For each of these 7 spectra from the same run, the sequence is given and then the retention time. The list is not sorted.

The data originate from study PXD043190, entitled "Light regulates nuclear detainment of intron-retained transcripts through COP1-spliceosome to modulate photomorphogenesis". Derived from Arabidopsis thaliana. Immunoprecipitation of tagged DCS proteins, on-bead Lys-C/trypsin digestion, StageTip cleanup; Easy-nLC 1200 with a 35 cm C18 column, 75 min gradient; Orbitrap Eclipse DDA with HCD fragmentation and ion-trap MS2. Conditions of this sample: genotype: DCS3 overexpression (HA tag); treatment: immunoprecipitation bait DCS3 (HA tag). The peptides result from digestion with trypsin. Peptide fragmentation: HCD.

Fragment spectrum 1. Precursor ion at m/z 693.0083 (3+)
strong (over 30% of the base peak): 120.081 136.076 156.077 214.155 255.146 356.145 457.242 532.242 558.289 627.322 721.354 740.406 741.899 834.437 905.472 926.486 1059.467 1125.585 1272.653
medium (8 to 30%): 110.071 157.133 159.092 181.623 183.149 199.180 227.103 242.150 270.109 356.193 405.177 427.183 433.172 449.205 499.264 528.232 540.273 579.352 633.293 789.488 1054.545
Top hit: DGPYVTPEEALAIYTTTVH
Reliability: 0.99
Identified fragments: 156.077 = y1 +H, 255.146 = y2 +V, 356.193 = y3 +T, 457.242 = y4 +T, 558.289 = y5 +T, 721.354 = y6 +Y, 834.437 = y7 +I, 905.472 = y8 +A, 270.109 = b3 +DGP, 433.172 = b4 +Y, 532.242 = b5 +V, 633.293 = b6 +T, 1059.467 = b10, 540.273 = y5-H2O, 405.177 = a4, 227.103 = PE internal, 356.145 = PEE internal, 427.183 = PEEA internal, 110.071 = H immonium, 136.076 = Y immonium
Retention time: 112.2 min

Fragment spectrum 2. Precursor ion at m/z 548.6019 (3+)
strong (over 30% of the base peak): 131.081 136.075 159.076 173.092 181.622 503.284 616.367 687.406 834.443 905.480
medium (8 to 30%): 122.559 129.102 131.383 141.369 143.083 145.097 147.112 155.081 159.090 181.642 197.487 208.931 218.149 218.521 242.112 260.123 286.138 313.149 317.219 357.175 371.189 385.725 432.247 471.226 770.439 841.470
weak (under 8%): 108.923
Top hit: SATAASSYAM(+15.99)ALADVAK
Reliability: 0.99
Identified fragments: 147.112 = y1 +K, 218.149 = y2 +A, 317.219 = y3 +V, 432.247 = y4 +D, 503.284 = y5 +A, 616.367 = y6 +L, 687.406 = y7 +A, 834.443 = y8 +M(+15.99), 905.480 = y9 +A, 159.076 = b2 +SA, 260.123 = b3 +T, 129.102 = y1-H2O, 770.439 = y8-CH4SO, 242.112 = b3-H2O, 313.149 = b4-H2O, 471.226 = b6-H2O, 131.081 = a2, 143.083 = AA internal, 145.097 = AT-CO internal, 155.081 = AT-H2O internal, 173.092 = AT internal, 286.138 = ADV internal, 357.175 = ADVA internal, 136.075 = Y immonium
Retention time: 83.2 min

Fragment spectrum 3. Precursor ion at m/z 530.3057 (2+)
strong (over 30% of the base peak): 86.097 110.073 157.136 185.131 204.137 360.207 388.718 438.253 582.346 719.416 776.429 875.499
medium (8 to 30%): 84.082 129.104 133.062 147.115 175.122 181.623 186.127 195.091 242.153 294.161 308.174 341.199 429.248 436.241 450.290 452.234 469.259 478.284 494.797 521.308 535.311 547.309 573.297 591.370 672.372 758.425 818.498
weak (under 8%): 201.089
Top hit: ALVGHLQHGK
Reliability: 0.99
Identified fragments: 147.115 = y1 +K, 204.137 = y2 +G, 341.199 = y3 +H, 469.259 = y4 +Q, 582.346 = y5 +L, 360.207 = y6 2+ +H, 776.429 = y7 +G, 388.718 = y7 2+, 875.499 = y8 +V, 438.253 = y8 2+, 494.797 = y9 2+ +L, 185.131 = b2 +AL, 478.284 = b5 +VGH, 591.370 = b6 +L, 129.104 = y1-H2O, 186.127 = y2-H2O, 452.234 = y4-NH3, 157.136 = a2, 450.290 = a5, 521.308 = precursor-H2O 2+, 195.091 = GH internal, 242.153 = LQ internal, 294.161 = VGH internal, 308.174 = GHL internal, 84.082 = K-NH3 immonium, 86.097 = L/I immonium, 110.073 = H immonium
Retention time: 25.4 min

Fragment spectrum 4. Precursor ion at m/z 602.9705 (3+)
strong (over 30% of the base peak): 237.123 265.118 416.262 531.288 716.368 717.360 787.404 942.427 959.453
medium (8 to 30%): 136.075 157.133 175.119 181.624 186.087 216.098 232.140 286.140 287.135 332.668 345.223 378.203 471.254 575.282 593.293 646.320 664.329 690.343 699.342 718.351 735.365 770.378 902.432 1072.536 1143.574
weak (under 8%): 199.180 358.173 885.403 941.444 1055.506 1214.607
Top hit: TYLSQAALGDANADAIGR
Reliability: 0.99
Identified fragments: 175.119 = y1 +R, 232.140 = y2 +G, 345.223 = y3 +I, 416.262 = y4 +A, 531.288 = y5 +D, 716.368 = y7 +NA, 787.404 = y8 +A, 902.432 = y9 +D, 959.453 = y10 +G, 1072.536 = y11 +L, 1143.574 = y12 +A, 1214.607 = y13 +A, 265.118 = b2 +TY, 378.203 = b3 +L, 593.293 = b5 +SQ, 664.329 = b6 +A, 735.365 = b7 +A, 699.342 = y7-NH3, 770.378 = y8-NH3, 885.403 = y9-NH3, 941.444 = y10-H2O, 942.427 = y10-NH3, 1055.506 = y11-NH3, 575.282 = b5-H2O, 646.320 = b6-H2O, 717.360 = b7-H2O, 237.123 = a2, 186.087 = AN internal, 216.098 = SQ internal, 286.140 = LGD internal, 287.135 = SQA internal, 358.173 = SQAA internal, 136.075 = Y immonium
Retention time: 75.2 min

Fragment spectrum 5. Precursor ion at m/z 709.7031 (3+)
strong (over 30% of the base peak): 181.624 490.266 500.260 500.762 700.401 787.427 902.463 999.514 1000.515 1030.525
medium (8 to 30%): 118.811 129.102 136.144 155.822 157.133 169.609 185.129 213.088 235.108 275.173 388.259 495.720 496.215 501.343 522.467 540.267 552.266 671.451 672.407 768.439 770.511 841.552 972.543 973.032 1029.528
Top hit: DFKVPLVDDVPDN(+0.98)GNLIGAK
Reliability: 0.98
Identified fragments: 275.173 = y3 +GAK, 388.259 = y4 +I, 501.343 = y5 +L, 672.407 = y7 +GN, 787.427 = y8 +N(+0.98), 902.463 = y9 +D, 999.514 = y10 +P, 500.260 = y10 2+, 490.266 = b4, 700.401 = b6 +PL, 1029.528 = b9 +VDD, 129.102 = y1-H2O, 235.108 = a2, 540.267 = PLVDD internal, 500.762 = y10 2+ iso1
Retention time: 103.2 min

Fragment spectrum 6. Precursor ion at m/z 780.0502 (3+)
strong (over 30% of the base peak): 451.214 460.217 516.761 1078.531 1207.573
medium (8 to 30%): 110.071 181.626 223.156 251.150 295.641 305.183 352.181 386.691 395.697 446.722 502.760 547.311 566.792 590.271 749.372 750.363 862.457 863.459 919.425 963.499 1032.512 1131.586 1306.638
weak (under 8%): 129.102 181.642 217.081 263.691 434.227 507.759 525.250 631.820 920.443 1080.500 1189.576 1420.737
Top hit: HLSDHLSELVEN(+0.98)TLSDLEASK
Reliability: 0.99
Identified fragments: 305.183 = y3 +ASK, 434.227 = y4 +E, 547.311 = y5 +L, 749.372 = y7 +SD, 862.457 = y8 +L, 963.499 = y9 +T, 1078.531 = y10 +N(+0.98), 1207.573 = y11 +E, 1306.638 = y12 +V, 251.150 = b2 +HL, 590.271 = b5 +SDH, 295.641 = b5 2+, 352.181 = b6 2+ +L, 395.697 = b7 2+ +S, 919.425 = b8 +E, 460.217 = b8 2+, 1032.512 = b9 +L, 516.761 = b9 2+, 1131.586 = b10 +V, 129.102 = y1-H2O, 1189.576 = y11-H2O, 386.691 = b7-H2O 2+, 451.214 = b8-H2O 2+, 507.759 = b9-H2O 2+, 223.156 = a2, 217.081 = SE internal, 110.071 = H immonium
Retention time: 90.5 min

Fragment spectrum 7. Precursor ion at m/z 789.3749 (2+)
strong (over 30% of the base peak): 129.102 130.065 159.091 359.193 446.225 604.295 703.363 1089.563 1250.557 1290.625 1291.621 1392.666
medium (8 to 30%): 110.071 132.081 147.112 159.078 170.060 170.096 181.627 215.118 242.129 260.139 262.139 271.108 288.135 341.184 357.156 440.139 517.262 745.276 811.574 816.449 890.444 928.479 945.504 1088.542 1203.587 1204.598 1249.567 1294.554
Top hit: WTSDGSQIVSASPDK
Reliability: 0.99
Identified fragments: 147.112 = y1 +K, 262.139 = y2 +D, 359.193 = y3 +P, 446.225 = y4 +S, 517.262 = y5 +A, 604.295 = y6 +S, 703.363 = y7 +V, 816.449 = y8 +I, 1203.587 = y12, 1290.625 = y13 +S, 288.135 = b2 +WT, 129.102 = y1-H2O, 341.184 = y3-H2O, 357.156 = b3-H2O, 745.276 = b7-NH3, 260.139 = a2, 159.078 = SA internal, 159.091 = W immonium, 1204.598 = y12 iso1
Retention time: 49.6 min